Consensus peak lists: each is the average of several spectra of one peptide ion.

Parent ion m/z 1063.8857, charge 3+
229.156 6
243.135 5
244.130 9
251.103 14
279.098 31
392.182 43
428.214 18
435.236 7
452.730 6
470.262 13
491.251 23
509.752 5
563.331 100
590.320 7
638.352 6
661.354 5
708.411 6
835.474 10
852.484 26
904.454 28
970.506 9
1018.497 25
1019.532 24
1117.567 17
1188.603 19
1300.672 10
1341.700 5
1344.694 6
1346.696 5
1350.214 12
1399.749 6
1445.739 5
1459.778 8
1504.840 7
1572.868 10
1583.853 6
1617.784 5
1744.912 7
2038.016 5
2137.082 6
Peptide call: DYLVVATTRPETLLGDTGVAVNPEDPRYK, 99%
PTMs: none
Calculated mass: 3188.6354 Da
Share of listed intensity explained: 71%
Peak annotations: a(2)+ (251.103), b(2)+ (279.098), b(3)+ (392.182), y(7)++ (452.730), b(4)+ (491.251), y(8)++ (509.752), y(4)+ (563.331), b(5)+ (590.320), b(6)+ (661.354), y(7)+ (904.454), y(8)+ (1018.497), y(9)+ (1117.567), y(10)+ (1188.603), y(24)++ (1300.672), y(25)-NH3++ (1341.700), y(12)+ (1344.694), b(12)+ (1346.696), y(25)++ (1350.214), y(26)++ (1399.749), y(13)+ (1445.739), b(13)+ (1459.778), b(14)+ (1572.868), y(15)+ (1617.784), b(16)+ (1744.912)

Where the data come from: This one is from Escherichia coli. Dissociation method: HCD.